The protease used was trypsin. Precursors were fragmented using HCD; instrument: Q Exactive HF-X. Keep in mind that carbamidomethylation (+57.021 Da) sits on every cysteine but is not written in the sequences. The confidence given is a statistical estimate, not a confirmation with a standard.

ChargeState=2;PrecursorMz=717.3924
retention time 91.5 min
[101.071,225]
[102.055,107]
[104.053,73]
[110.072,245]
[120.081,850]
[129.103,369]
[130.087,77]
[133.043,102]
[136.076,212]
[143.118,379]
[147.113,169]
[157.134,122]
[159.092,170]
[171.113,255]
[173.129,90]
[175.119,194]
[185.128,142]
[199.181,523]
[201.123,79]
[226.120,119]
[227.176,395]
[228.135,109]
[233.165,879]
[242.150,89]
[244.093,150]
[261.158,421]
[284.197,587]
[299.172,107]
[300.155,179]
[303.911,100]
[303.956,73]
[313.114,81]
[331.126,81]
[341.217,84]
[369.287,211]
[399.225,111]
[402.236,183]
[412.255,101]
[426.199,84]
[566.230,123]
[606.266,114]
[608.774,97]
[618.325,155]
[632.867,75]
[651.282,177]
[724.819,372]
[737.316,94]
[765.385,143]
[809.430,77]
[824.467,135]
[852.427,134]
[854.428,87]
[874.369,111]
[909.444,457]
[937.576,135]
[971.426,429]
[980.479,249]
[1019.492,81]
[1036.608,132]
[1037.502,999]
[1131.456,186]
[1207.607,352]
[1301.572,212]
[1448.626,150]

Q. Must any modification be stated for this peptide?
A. Modifications to report: none.

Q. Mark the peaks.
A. y1 +R = 175.119, y5 = 618.325, y6 +F = 765.385, y7 +S = 852.427, y8 +G = 909.444, y9 +A = 980.479, y10 +G = 1037.502, y12 +GI = 1207.607, b2 +LL = 227.176, b3 +G = 284.197, y10-H2O = 1019.492, a2 = 199.181, int. GIG = 228.135, int. IGA = 242.150, int. GIGA = 299.172, int. LGIG = 341.217, Imm-E = 102.055, Imm-F = 120.081

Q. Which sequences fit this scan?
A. LLGIGAGSFSINER 99%

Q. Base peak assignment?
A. Peak m/z 1037.502 -> y10: the last 10 residues (GAGSFSINER), charge 1+.

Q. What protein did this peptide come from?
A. Cadherin 19, type 2 (Cdh19, E9Q3A7), residues 80 to 93.

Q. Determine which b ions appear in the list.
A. b2 and b3.

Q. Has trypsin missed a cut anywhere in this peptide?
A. There are none.